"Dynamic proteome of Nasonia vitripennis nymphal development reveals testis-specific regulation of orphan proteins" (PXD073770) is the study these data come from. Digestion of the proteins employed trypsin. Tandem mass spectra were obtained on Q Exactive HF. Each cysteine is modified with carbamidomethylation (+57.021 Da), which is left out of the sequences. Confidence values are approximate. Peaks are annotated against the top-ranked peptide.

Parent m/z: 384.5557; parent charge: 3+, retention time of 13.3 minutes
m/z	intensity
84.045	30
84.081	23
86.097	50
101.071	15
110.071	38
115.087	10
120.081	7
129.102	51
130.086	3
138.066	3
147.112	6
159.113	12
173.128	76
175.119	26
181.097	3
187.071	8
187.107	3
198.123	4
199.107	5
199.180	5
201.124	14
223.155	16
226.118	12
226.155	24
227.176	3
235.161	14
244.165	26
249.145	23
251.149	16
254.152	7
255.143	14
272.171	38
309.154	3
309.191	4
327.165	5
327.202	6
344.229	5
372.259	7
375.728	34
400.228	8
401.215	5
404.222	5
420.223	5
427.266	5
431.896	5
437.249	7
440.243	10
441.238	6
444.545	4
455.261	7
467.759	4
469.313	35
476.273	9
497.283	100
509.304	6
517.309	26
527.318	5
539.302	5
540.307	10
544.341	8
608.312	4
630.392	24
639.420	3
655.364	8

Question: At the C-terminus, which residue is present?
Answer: Arginine [R].

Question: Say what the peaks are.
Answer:
- 175.119: y1
- 272.171: y2
- 400.228: y3
- 497.283: y4
- 249.145: y4 2+
- 476.273: y8 2+
- 201.124: b2
- 527.318: b5
- 255.143: y2-NH3
- 608.312: y5-NH3
- 467.759: y8-NH3 2+
- 509.304: b5-H2O
- 173.128: a2
- 309.154: int PTQ-H2O
- 309.191: int KPT-H2O
- 327.165: int PTQ
- 327.202: int KPT
- 455.261: int KPTQ
- 84.045: imm(Q-NH3)
- 84.081: imm(K-NH3)
- 86.097: imm(L/I)
- 101.071: imm(Q)

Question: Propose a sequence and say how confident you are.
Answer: SIKPTQPQPR (very strong, 99%)

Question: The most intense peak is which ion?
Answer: The ion at m/z 497.283 is y4, corresponding to the last 4 residues (PQPR), charge 1+.

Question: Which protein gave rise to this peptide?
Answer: AAA+ ATPase domain-containing protein (A0A7M7QEI5), residues 30 to 39 (other genes whose proteins hold it: 3).

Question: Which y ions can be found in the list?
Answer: y1, y2, y3, y4 and y8.

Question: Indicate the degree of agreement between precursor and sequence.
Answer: Compared with the calculated m/z (384.5559), the error amounts to -0.5 ppm.